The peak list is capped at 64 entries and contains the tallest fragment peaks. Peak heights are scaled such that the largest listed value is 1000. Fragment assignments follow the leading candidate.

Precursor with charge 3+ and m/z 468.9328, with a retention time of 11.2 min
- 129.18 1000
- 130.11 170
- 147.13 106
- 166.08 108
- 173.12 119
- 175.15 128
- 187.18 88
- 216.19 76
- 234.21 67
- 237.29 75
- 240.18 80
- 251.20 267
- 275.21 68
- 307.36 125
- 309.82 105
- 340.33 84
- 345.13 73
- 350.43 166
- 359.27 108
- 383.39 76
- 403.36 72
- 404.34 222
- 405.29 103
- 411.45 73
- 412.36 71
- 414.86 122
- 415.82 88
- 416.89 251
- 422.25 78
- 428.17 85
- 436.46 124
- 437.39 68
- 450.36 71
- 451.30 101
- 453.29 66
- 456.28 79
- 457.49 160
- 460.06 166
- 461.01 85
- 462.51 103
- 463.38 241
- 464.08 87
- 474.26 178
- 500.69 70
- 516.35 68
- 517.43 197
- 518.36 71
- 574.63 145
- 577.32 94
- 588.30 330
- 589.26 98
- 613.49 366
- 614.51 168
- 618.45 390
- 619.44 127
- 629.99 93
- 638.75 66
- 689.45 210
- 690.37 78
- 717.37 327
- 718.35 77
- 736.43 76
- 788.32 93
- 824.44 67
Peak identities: 129.18 y1-H2O; 147.13 y1; 240.18 b2-H2O; 275.21 y3; 307.36 y6(2+); 403.36 y4; 414.86 y8(2+); 436.46 b8-H2O(2+); 516.35 y5; 574.63 y11(2+); 577.32 b5; 613.49 y6; 614.51 y6 iso1; 629.99 b12(2+) or y12-H2O(2+); 638.75 y12(2+)
Assignment: KEFGDSKPLKGAK
Est. probability: 99%
Also possible: none in contention
Modifications: none | Chemical formula: C63H105N17O19 | Monoisotopic mass: 1403.7773 Da | Explained intensity: 30% | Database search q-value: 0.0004 | Organism: Exaiptasia diaphana

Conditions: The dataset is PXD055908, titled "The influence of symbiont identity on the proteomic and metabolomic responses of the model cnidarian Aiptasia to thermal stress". This sample is of Exaiptasia diaphana origin. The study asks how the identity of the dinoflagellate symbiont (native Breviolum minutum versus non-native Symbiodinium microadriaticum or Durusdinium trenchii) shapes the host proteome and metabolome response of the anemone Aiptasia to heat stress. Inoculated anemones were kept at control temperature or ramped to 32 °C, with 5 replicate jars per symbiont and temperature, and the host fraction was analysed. Experimental condition: material: host tissue fraction (symbionts removed). Digest: trypsin. The instrument was Orbitrap Fusion Lumos, and the fragmentation method was HCD. The fragment scans are low resolution (about ±0.5 m/z).